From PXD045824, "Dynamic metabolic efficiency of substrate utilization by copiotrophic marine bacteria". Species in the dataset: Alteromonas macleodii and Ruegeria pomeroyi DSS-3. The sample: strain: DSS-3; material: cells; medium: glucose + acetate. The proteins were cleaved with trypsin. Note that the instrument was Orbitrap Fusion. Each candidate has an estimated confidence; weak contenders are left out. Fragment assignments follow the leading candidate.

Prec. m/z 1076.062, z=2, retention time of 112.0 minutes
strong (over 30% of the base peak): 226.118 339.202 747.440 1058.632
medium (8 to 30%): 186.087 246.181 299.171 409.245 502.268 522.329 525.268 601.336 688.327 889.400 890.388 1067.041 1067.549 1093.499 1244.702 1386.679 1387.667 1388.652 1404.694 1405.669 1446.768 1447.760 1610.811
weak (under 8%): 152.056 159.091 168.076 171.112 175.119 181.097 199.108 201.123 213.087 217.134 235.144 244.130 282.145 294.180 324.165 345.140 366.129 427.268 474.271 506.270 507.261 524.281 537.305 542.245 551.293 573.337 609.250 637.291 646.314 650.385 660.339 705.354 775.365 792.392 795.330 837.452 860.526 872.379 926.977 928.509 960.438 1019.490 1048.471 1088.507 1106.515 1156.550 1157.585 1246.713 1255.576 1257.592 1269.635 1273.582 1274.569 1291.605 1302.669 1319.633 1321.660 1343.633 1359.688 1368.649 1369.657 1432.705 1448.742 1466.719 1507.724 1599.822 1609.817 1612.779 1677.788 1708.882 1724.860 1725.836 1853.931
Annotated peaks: 747.440: y(6)+; 226.118: internal PQ; 1058.632: y(9)+; 339.202: internal IPQ; 1067.549: precursor-NH3++; 502.268: internal PQLY; 525.268: b(5)-NH3+; 1244.702: y(10)+; 409.245: y(3)+; 890.388: b(8)-NH3+; 1387.667: b(12)-NH3+; 299.171: b(3)+; 246.181: y(2)+; 522.329: y(4)+; 601.336: internal PQLYV; 1386.679: b(12)-H2O+; 1093.499: b(9)+; 1447.760: y(12)+ iso1; 186.087: b(2)+; 1610.811: y(13)+ iso1; 889.400: b(8)-H2O+; 1404.694: b(12)+; 1446.768: y(12)+; 688.327: b(6)-NH3+; 1067.041: precursor-H2O++; 1725.836: b(15)-NH3+; 1609.817: y(13)+; 181.097: internal PT-H2O; 1724.860: y(14)+; 775.365: b(7)-NH3+; 159.091: imm(W); 860.526: y(7)+; 1274.569: b(11)-NH3+; 282.145: b(3)-NH3+; 168.076: b(2)-H2O+; 199.108: internal PT; 926.977: y(15)++; 705.354: b(6)+; 171.112: internal GI; 1291.605: b(11)+; 524.281: b(5)-H2O+; 637.291: b(11)-H2O++; 792.392: b(7)+; 650.385: y(5)+; 1612.779: b(14)-NH3+; 1273.582: b(11)-H2O+; 366.129: internal DYS; 244.130: internal KD; 537.305: internal PTIPQ; 427.268: b(4)+
Proposed peptide: QGIKDYSDWPTIPQLYVK (confidence 99%)
Modified residues: none
Elemental formula: C101H151N23O29
Matched intensity: 74%
Observed mass: 2150.109 Da
Probable co-eluting peptide: LDSYGLAYLHMIEGQTGGAR (2+), giving 175.119: y(1)+; 1019.490: y(10)+; 1156.550: y(11)+; 1269.635: y(12)+; 1432.705: y(13)+